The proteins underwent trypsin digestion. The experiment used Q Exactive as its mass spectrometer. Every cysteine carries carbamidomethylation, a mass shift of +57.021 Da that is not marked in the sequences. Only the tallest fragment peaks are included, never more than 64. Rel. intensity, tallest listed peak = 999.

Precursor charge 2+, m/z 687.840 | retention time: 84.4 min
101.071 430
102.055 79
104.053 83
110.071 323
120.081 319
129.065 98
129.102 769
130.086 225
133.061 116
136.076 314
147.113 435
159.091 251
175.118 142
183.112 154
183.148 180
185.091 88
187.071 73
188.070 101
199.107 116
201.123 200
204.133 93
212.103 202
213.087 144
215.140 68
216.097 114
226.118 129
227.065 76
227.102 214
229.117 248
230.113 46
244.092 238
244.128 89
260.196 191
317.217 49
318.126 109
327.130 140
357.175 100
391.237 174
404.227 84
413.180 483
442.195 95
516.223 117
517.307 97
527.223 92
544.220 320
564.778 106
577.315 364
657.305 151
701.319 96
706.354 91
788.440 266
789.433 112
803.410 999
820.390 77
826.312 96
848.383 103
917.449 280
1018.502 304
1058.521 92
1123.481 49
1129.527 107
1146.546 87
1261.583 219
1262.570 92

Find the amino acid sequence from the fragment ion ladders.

The precursor ion at m/z 687.840 carries charge 2+, so its neutral mass is 1373.665 Da.

y-ion series, C-terminus onward, starting at 19.018 (water plus a proton):
y1 147.113: +128.095 = K
y2 260.196: +113.083 = L/I
y3 391.237: +131.041 = M
y4 577.315: +186.078 = W
y5 706.354: +129.039 = E
y6 803.410: +97.056 = P
y7 917.449: +114.039 = N
y8 1018.502: +101.053 = T
y9 1146.546: +128.044 = Q
y10 1261.583: +115.037 = D
Gap from the last y ion to MH+: 113.09 = L/I

b ladder from the N-terminus, baseline proton = 1.007:
b2 229.117: +228.110 = a gap (could be D + L/I, or E + V, or M + P, in either order)
b3 357.175: +128.058 = Q

Spectrum assigned to IDQTNPEWMIK (calc. 1373.665 Da). The masses do not tell L from I, so that choice is not read from the ladders.

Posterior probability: 0.99
Annotated peaks: 101.071 = Q immonium, 102.055 = E immonium, 104.053 = M immonium, 129.102 = y1-H2O, 130.086 = y1-NH3, 147.113 = y1, 159.091 = W immonium, 201.123 = a2, 229.117 = b2, 260.196 = y2, 357.175 = b3, 391.237 = y3, 413.180 = internal PEW, 442.195 = internal TNPE, 527.223 = internal NPEW, 544.220 = internal PEWM, 564.778 = y9-H2O++, 577.315 = y4, 657.305 = internal PEWMI, 706.354 = y5, 803.410 = y6, 917.449 = y7, 1018.502 = y8, 1129.527 = y9-NH3, 1146.546 = y9, 1261.583 = y10